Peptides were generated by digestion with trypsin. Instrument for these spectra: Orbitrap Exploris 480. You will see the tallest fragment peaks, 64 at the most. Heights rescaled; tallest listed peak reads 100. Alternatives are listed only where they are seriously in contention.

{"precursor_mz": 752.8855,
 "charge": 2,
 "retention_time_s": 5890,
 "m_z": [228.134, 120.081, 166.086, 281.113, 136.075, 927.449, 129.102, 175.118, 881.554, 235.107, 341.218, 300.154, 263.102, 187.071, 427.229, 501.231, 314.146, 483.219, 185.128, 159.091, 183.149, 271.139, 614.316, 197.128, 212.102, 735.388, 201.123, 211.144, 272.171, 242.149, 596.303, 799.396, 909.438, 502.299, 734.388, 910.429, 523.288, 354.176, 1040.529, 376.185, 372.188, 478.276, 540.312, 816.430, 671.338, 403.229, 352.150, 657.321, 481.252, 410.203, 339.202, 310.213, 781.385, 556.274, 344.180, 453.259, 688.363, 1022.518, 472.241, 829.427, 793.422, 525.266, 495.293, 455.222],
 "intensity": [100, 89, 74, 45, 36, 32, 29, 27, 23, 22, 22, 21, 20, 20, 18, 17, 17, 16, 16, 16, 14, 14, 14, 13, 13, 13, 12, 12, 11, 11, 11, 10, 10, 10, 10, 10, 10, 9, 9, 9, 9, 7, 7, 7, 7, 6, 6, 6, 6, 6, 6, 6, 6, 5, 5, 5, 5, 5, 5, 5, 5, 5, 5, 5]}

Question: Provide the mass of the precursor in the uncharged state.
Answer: 1503.756 Da, found by subtracting 1.00728 from the m/z and multiplying the difference by 2.

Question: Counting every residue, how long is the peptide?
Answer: It has 14 residues.

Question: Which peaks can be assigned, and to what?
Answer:
mz,ion
166.086,y1 +F
281.113,y2 +D
352.150,y3 +A
271.139,b3 +AAQ
372.188,b4 +T
501.231,b5 +E
614.316,b6 +L
671.338,b7 +G
799.396,b8 +Q
927.449,b9 +Q
1040.529,b10 +I
263.102,y2-H2O
688.363,y6-H2O
816.430,y7-H2O
354.176,b4-H2O
483.219,b5-H2O
596.303,b6-H2O
781.385,b8-H2O
909.438,b9-H2O
910.429,b9-NH3
1022.518,b10-H2O
185.128,int LA
187.071,int AD
242.149,int QI
300.154,int ELG
314.146,int GQQ
344.180,int TEL
427.229,int LGQQ
472.241,int QTEL
120.081,immonium F

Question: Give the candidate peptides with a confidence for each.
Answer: AAQTELGQQILADF (99%)

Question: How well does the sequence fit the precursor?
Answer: That is an error of -0.3 ppm, since the calculated m/z is 752.8857.

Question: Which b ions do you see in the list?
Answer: b3, b4, b5, b6, b7, b8, b9 and b10.

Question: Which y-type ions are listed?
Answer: y1, y2 and y3.

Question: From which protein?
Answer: Vacuolar protein sorting-associated protein 53 homolog (VPS53, Q5VIR6, Homo sapiens), residues 206 to 219 (shared; other genes: 1).